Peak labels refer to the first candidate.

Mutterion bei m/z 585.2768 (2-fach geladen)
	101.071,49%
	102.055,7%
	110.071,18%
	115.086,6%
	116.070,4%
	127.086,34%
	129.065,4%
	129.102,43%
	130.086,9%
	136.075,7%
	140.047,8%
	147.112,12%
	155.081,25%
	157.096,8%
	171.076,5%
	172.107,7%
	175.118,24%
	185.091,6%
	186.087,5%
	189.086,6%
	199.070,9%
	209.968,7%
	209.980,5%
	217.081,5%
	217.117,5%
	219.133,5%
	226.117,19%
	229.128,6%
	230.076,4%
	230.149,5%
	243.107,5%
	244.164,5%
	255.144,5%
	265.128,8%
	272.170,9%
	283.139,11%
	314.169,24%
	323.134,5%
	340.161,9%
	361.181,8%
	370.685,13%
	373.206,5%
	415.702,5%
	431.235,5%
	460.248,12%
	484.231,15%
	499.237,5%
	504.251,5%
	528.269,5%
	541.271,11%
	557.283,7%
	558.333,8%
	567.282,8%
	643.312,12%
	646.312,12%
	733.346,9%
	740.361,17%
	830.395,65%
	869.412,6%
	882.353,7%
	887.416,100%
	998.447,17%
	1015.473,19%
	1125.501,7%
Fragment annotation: 175.12: y1 +R, 361.18: y3 +GE, 460.25: y4 +V, 646.31: y6 +GE, 733.35: y7 +S, 830.40: y8 +P, 415.70: y8^2, 887.42: y9 +G, 1015.47: y10 +Q, 155.08: b2 +GP, 283.14: b3 +Q, 340.16: b4 +G, 869.41: y9-18, 998.45: y10-17, 499.24: y10-18^2, 265.13: b3-18, 323.13: b4-17, 127.09: a2, 255.14: a3, 129.10: internal-VG-28, 157.10: internal-VG, 185.09: internal-PS, 186.09: internal-QG, 226.12: internal-PQ, 101.07: Q immonium, 102.06: E immonium
Sequences that fit:
#1 GPQGPSGEVGER (99%)
Mods: none | Elemental formula: C47H76N16O19 | Share of listed intensity explained: 63% | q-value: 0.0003 | Termini: one end was not made by the enzyme | Order not fixed by the main ion series: G1-P2, G7-E8, G10-E11

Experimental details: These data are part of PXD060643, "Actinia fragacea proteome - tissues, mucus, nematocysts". Species: Actinia fragacea. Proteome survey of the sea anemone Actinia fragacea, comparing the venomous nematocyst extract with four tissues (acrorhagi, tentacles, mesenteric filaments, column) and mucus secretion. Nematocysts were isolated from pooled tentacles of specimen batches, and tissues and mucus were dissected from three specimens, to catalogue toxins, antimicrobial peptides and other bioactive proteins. Sample conditions: extract: SDT buffer protein extract, trypsin digest. Digested with trypsin. Fragmentation by HCD; spectra measured on Q Exactive HF.